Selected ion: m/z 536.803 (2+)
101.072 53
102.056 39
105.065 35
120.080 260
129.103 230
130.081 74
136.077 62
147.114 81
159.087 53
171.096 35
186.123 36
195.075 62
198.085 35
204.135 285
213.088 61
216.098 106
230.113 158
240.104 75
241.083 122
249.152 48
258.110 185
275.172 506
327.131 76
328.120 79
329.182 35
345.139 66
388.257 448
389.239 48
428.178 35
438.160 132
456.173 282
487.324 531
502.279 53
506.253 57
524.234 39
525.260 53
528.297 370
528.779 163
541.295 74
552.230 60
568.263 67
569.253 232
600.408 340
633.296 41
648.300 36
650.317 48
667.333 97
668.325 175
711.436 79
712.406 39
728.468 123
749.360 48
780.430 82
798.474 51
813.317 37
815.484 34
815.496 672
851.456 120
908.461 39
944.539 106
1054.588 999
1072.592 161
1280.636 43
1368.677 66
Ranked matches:
* QESQIVLAGK, 99%
Mods: none
Elemental formula: C46H81N13O16
Matched intensity: 65%
Bond coverage: 9 of 9
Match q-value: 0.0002
Residues whose order the peaks leave open: none
Ion assignments: 101.072 = a1, 102.056 = immonium E, 129.103 = y1-18, 147.114 = y1, 186.123 = y2-18, 204.135 = y2, 216.098 = int(SQ), 230.113 = a2, 241.083 = b2-17, 258.110 = b2, 275.172 = y3, 327.131 = b3-18, 328.120 = b3-17, 329.182 = int(SQI), 345.139 = b3, 388.257 = y4, 456.173 = b4-17, 487.324 = y5, 528.297 = precursor-17(2+), 568.263 = b5-18, 569.253 = b5-17, 600.408 = y6, 667.333 = b6-18, 668.325 = b6-17, 711.436 = y7-17, 728.468 = y7, 780.430 = b7-18, 798.474 = y8-17, 815.496 = y8, 851.456 = b8-18, 944.539 = y9

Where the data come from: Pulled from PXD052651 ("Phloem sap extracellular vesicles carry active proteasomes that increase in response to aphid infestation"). Origin (species): Cucumis melo var. momordica. Sample details: material: phloem sap extracellular vesicles. The proteins had been digested by trypsin. Spectrometer: TripleTOF 5600.